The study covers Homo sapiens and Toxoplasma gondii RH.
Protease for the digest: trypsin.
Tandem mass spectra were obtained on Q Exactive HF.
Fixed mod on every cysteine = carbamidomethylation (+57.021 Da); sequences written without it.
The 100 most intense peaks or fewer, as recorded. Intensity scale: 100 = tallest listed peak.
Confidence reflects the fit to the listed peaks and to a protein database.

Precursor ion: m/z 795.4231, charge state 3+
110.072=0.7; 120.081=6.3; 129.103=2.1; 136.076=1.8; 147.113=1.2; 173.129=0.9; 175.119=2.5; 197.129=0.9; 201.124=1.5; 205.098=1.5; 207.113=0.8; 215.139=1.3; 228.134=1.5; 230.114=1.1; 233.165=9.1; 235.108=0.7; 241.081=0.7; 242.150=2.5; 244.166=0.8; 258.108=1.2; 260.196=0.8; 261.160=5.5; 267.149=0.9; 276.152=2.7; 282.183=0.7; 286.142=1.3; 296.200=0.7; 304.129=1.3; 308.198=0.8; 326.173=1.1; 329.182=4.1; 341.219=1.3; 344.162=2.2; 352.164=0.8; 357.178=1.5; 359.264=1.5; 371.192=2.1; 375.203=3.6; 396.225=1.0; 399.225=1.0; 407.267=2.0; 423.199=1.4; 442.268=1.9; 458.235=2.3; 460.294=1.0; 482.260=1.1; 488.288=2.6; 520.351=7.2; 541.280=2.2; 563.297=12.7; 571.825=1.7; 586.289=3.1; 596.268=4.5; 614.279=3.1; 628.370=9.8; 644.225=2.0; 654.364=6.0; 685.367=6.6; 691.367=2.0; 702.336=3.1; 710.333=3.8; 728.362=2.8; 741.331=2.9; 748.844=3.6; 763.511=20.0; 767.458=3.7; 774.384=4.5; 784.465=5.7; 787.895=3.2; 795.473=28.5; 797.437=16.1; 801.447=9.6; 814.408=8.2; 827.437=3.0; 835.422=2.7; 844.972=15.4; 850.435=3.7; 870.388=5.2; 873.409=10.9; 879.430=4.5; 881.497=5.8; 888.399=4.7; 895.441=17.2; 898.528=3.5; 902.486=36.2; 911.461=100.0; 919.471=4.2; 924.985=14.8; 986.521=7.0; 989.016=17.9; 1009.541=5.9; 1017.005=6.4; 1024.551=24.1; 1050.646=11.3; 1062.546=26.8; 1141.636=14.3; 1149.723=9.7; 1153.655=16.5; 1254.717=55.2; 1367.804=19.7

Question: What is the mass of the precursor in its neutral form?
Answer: That works out to 2383.247 Da: (m/z − 1.00728) × 3.

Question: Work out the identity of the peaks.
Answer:
  147.11 y1
  260.20 y2
  359.26 y3
  628.37 y6
  784.47 y7
  1153.66 y10
  1254.72 y11
  1367.80 y12
  801.45 y14++
  844.97 y15++
  924.99 y16++
  989.02 y18++
  1062.55 y19++
  261.16 b2
  870.39 b8
  129.10 y1-H2O
  233.17 a2
  352.16 internal FFG
  482.26 internal PGDVL
  120.08 imm. F

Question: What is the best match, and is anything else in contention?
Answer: LFFGACSSFITQQLRPGDVLK (99%)

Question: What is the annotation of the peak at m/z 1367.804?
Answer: The peak at m/z 1367.804 belongs to y12, i.e. the last 12 residues (ITQQLRPGDVLK), charge 1+.

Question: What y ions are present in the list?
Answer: y1, y2, y3, y6, y7, y10, y11, y12, y14, y15, y16, y18 and y19.

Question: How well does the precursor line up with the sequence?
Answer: theoretical_mz=795.4192; error=+4.9 ppm.